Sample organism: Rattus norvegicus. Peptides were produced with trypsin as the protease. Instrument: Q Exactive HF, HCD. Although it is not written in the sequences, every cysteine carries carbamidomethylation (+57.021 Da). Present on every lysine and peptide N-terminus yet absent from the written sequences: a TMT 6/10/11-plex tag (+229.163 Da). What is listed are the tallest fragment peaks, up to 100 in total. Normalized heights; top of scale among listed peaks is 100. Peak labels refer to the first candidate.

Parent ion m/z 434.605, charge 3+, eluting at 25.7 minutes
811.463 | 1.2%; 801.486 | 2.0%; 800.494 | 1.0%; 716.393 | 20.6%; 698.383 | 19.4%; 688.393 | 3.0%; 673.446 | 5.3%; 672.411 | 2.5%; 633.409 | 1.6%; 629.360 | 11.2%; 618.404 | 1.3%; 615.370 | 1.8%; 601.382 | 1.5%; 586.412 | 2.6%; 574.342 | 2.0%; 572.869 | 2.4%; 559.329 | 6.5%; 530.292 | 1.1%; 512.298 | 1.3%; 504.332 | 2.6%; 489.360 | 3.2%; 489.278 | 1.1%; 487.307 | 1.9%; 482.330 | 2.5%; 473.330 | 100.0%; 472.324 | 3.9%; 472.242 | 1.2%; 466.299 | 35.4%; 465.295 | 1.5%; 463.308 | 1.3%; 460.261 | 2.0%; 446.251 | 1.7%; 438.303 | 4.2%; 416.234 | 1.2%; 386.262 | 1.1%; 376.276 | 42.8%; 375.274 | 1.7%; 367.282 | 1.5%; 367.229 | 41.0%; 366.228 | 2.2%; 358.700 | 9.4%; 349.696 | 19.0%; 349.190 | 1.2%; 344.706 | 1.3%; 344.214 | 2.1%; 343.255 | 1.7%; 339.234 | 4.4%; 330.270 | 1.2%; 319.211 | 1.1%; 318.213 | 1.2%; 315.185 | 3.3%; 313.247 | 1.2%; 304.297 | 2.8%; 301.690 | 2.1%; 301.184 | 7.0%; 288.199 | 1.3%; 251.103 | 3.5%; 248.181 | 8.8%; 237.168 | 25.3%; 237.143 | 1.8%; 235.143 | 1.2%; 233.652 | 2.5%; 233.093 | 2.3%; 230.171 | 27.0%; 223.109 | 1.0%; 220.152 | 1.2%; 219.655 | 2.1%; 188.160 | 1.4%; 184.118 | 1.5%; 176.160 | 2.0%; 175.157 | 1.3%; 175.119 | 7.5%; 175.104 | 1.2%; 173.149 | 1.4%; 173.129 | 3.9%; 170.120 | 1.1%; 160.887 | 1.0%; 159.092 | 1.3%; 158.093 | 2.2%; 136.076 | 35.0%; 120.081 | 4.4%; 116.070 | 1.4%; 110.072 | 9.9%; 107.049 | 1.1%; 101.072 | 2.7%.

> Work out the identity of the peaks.
376.276,y1 +K
473.330,y2 +P
237.168,y2^2+
586.412,y3 +L
673.446,y4 +S
367.229,b1 +H
184.118,b1^2+
466.299,b2 +V
233.652,b2^2+
629.360,b3 +Y
315.185,b3^2+
716.393,b4 +S
358.700,b4^2+
698.383,b4-H2O
349.696,b4-H2O^2+
811.463,b5-H2O
339.234,a1
438.303,a2
223.109,int(YS-CO)
233.093,int(YS-H2O)
251.103,int(YS)
110.072,Imm-H
136.076,Imm-Y
230.171,whole tag

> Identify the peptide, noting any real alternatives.
HVYSLPK
Posterior probability: 0.99

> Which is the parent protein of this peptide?
Transmembrane protein 209 (Tmem209, Q68FR5), residues 513 to 519.

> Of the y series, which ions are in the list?
y1, y2, y3 and y4.